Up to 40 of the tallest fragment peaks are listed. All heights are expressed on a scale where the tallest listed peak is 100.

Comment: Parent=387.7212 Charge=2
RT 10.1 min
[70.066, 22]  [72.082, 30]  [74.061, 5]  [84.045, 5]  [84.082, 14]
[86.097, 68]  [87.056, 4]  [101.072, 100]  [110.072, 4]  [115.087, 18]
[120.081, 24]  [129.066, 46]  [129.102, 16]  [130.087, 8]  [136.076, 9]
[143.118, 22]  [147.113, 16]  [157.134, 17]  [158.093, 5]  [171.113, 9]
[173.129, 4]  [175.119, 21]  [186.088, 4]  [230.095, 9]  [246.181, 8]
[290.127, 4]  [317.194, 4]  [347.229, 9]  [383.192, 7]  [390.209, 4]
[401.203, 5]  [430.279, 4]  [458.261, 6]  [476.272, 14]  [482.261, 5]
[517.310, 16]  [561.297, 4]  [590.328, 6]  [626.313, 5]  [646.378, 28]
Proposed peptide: GAGIETVK
Conf.: 99%
Runners-up: n/a
Mods: none
Monoisotopic mass: 773.4283 Da
Precursor mass error: -0.6 ppm
Bonds covered: 6 of 7
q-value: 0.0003
From protein: Small ribosomal subunit protein uS3 (rpsC, Q1D769)
Position in protein: 80-87
Measured neutral mass: 773.428 Da
Annotated peaks:
- a2, 101.072
- imm L/I, 86.097
- b2, 129.066
- imm V, 72.082
- y6, 646.378
- internal GI-CO, 143.118
- y1-H2O, 129.102
- y1, 147.113
- imm K-NH3, 84.082
- y4, 476.272
- y3, 347.229
- internal GI, 171.113
- y2, 246.181
- y1-NH3, 130.087
- y4-H2O, 458.261
- internal GIET, 401.203
- a3, 158.093
- imm T, 74.061
- imm E-H2O, 84.045
- b3, 186.088

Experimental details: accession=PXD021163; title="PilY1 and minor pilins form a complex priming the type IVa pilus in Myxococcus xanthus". Sample organism: Myxococcus xanthus DK 1622. Sample details: strain: DK1622 derivative. Digestion was done with trypsin. The instrument was Q Exactive.